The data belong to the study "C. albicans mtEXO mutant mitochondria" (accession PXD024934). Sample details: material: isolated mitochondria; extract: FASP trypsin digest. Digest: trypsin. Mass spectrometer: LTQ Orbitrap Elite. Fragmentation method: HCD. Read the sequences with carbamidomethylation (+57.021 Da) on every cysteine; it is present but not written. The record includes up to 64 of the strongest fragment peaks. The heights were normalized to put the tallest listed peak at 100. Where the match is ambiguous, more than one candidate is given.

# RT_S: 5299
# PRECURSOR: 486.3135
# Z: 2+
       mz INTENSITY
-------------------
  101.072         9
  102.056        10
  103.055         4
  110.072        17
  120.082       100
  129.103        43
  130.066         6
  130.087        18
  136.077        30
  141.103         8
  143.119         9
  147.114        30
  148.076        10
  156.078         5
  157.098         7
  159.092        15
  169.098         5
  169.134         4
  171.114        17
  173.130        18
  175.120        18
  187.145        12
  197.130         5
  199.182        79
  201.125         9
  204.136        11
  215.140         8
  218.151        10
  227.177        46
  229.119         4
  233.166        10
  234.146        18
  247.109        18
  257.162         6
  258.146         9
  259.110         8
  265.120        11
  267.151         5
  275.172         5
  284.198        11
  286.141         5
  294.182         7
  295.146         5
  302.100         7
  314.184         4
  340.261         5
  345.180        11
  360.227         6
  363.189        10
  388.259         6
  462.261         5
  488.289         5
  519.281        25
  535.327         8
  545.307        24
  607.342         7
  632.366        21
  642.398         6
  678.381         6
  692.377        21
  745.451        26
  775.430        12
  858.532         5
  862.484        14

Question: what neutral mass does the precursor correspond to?
In daltons, 970.612, from (m/z − 1.00728) × 2.

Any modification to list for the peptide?
No, none to report.

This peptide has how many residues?
9 residues long.

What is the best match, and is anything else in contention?
LLLLGVESK (confident, 99%)

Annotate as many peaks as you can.
147.11 [y1], 234.15 [y2], 363.19 [y3], 462.26 [y4], 519.28 [y5], 632.37 [y6], 745.45 [y7], 858.53 [y8], 227.18 [b2], 340.26 [b3], 129.10 [y1-H2O], 130.09 [y1-NH3], 345.18 [y3-H2O], 199.18 [a2], 284.20 [int LLG], 286.14 [int GVE], 102.06 [imm E]

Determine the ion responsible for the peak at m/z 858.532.
The identity of the m/z 858.532 peak is y8: the last 8 residues (LLLGVESK), charge 1+.